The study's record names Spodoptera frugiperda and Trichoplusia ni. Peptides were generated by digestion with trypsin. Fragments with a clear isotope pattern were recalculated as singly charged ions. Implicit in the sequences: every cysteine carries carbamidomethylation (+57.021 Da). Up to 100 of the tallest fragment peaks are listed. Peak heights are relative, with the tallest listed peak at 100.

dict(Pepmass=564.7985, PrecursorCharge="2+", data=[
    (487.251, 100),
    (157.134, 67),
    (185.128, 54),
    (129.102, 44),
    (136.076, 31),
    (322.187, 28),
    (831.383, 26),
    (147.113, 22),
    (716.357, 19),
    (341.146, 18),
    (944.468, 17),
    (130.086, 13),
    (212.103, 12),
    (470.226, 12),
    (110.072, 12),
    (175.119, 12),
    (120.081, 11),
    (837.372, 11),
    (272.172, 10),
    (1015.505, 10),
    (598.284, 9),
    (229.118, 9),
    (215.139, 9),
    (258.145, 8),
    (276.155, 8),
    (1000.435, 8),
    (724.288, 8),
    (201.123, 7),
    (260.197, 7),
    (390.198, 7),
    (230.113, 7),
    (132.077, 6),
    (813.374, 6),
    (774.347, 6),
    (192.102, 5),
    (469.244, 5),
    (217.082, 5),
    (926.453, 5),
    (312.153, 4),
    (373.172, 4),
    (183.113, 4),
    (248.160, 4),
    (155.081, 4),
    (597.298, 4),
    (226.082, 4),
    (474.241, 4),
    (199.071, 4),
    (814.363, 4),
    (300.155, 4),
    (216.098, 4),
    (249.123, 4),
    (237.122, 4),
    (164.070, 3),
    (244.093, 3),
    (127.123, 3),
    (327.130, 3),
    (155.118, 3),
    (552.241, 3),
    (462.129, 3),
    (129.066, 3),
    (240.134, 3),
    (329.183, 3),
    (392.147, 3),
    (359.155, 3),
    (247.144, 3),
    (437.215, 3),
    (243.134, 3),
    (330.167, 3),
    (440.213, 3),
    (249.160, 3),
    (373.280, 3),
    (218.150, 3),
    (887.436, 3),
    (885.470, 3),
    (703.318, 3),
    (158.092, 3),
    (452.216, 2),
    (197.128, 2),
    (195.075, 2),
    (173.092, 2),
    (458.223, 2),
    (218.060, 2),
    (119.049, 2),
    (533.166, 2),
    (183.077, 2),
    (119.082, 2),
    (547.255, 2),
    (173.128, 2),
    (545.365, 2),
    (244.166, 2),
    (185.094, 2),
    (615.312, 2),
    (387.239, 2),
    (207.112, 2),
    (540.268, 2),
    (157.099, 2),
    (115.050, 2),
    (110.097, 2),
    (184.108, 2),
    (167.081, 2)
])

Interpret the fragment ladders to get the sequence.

The precursor sits at m/z 564.7985 with charge 2+, so the neutral mass is 1127.582 Da.

y series, reading in from the C-terminus, initial value water plus a proton (19.018):
y1 147.113: +128.095 = K
y2 276.155: +129.042 = E
y3 390.198: +114.043 = N
y4 487.251: +97.053 = P
y5 615.312: +128.061 = Q
y6 716.357: +101.045 = T
y7 831.383: +115.026 = D
y8 944.468: +113.085 = L/I
y9 1015.505: +71.037 = A
Remaining mass between the last y ion and MH+: 113.08 = L/I

Peptide: LALDTQPNEK | calculated mass: 1127.582 Da. Note that the steps do not separate L from I.

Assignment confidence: 99%
What each peak is: y(1) = 147.113, y(2) = 276.155, y(3) = 390.198, y(4) = 487.251, y(5) = 615.312, y(6) = 716.357, y(7) = 831.383, y(8) = 944.468, y(9) = 1015.505, b(2) = 185.128, y(1)-H2O = 129.102, y(1)-NH3 = 130.086, y(2)-H2O = 258.145, y(3)-NH3 = 373.172, y(4)-H2O = 469.244, y(4)-NH3 = 470.226, y(5)-H2O = 597.298, y(5)-NH3 = 598.284, y(7)-H2O = 813.374, y(7)-NH3 = 814.363, y(8)-H2O = 926.453, a(2) = 157.134, int PN-CO = 184.108, int DT-H2O = 199.071, int LD-CO = 201.123, int PN = 212.103, int NE-CO = 216.098, int DT = 217.082, int NE-H2O = 226.082, int LD = 229.118, int TQ = 230.113, int NE = 244.093, int ALD = 300.155, int LDT-H2O = 312.153, int LDT = 330.167, int PNE = 341.146, int LDTQ = 458.223